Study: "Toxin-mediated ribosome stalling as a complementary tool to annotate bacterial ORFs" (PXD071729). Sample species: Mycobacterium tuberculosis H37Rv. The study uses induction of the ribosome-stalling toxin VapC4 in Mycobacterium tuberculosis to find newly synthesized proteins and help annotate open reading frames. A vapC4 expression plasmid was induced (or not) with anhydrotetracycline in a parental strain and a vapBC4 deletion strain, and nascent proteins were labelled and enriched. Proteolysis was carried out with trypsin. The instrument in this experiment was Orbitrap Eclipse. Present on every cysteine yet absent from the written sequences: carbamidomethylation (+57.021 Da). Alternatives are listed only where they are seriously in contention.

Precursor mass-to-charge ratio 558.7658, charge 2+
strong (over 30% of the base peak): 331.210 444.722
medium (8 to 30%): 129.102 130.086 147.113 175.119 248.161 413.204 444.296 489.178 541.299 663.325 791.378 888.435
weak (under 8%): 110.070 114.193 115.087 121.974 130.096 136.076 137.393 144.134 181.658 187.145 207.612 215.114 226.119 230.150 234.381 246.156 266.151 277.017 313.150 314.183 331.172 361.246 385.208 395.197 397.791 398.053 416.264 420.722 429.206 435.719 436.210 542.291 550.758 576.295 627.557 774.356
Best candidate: GGNPQSCGIAR (99%)
Chemical formula: C43H73N17O16S | Species: Mycobacterium tuberculosis | Observed mass: 1115.517 Da | Order not fixed by the main ion series: G1-N3, G8-I9
Ion assignments:
- 175.119: y1
- 246.156: y2
- 416.264: y4
- 576.295: y5
- 663.325: y6
- 791.378: y7
- 888.435: y8
- 444.722: y8^2+
- 774.356: y7-17
- 435.719: y8-18^2+
- 436.210: y8-17^2+
- 313.150: internal-PQS